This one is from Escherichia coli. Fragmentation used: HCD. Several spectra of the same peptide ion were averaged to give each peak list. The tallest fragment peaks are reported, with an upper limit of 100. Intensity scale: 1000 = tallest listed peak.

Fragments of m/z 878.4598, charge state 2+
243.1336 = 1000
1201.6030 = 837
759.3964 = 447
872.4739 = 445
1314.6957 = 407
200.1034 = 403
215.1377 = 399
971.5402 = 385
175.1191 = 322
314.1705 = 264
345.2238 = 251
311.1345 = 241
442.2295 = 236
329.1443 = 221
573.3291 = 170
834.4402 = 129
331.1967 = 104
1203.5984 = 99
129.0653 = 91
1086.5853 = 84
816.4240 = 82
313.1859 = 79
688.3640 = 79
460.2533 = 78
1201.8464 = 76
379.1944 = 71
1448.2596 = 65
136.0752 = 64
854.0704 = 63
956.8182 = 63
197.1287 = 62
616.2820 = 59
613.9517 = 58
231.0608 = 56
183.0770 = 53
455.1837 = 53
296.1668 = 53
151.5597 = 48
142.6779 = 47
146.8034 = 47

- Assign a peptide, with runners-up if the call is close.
  #1 IEAQLN[+0.9840]DVIADLDAVR	very strong, 99%

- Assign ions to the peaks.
  y1 +R 175.1191, y3 +AV 345.2238, y4 +D 460.2533, y5 +L 573.3291, y6 +D 688.3640, y7 +A 759.3964, y8 +I 872.4739, y9 +V 971.5402, y10 +D 1086.5853, y11 +N[+0.9840] 1201.6030, y12 +L 1314.6957, b2 +IE 243.1336, b3 +A 314.1705, b4 +Q 442.2295, b3-H2O 296.1668, a2 215.1377, int(AQ) 200.1034, int(N[+0.9840]D) 231.0608, int(EAQ-H2O) 311.1345, int(AQL) 313.1859, int(EAQ) 329.1443